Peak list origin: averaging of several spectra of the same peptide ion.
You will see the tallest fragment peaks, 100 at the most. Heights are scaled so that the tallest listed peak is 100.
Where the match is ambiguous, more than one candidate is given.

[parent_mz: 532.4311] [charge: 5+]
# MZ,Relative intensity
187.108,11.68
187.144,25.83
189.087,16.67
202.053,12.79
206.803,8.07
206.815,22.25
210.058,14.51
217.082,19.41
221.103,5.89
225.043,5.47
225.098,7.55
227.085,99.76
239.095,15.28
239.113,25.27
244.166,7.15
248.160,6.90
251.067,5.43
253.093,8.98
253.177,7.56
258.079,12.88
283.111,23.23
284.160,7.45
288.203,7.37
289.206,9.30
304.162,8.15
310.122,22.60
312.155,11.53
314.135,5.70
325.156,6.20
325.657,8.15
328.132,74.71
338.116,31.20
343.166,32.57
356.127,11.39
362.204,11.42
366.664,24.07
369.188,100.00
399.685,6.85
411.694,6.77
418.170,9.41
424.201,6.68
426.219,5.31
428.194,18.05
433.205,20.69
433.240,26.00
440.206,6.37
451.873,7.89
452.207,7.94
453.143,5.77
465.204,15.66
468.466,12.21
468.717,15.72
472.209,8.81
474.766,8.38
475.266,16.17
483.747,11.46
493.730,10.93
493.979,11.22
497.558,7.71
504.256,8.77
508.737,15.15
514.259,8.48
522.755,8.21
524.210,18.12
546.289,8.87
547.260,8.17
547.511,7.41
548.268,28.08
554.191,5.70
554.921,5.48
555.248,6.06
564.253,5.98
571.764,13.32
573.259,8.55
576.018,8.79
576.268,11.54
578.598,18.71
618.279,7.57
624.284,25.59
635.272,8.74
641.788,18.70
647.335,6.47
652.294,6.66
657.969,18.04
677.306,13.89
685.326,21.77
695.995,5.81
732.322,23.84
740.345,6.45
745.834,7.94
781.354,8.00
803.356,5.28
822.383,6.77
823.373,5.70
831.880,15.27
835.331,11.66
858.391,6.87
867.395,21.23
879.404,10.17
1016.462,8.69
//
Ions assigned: y2 = 248.160 | y4 = 362.204 | y5 = 433.240 | y6 = 548.268 | y7 = 685.326 | y7++ = 343.166 | y8 = 822.383 | y8++ = 411.694 | y9 = 879.404 | y9++ = 440.206 | y10 = 1016.462 | y10++ = 508.737 | y11++ = 573.259 | y12++ = 641.788 | y12+++ = 428.194 | y13++ = 677.306 | y13+++ = 451.873 | y14++ = 745.834 | y14+++ = 497.558 | y15++ = 781.354 | y16++ = 831.880 | y16+++ = 554.921 | y17++ = 867.395 | y17+++ = 578.598 | y18+++ = 624.284 | y19+++ = 657.969 | y11-H2O++ = 564.253 | y17-H2O++ = 858.391 | y13+++ iso1 = 452.207 | y16+++ iso1 = 555.248 | y8 iso1 = 823.373
Proposed peptide: M(ox)ATDTLTHATAHAHEHGHHDAGGTK with a potassium ion in place of a proton (+37.956 Da); the site is not settled
Assignment confidence: 98%
Competing matches: none found
Protein's organism: Escherichia coli

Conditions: Species: Escherichia coli. Fragmentation: HCD.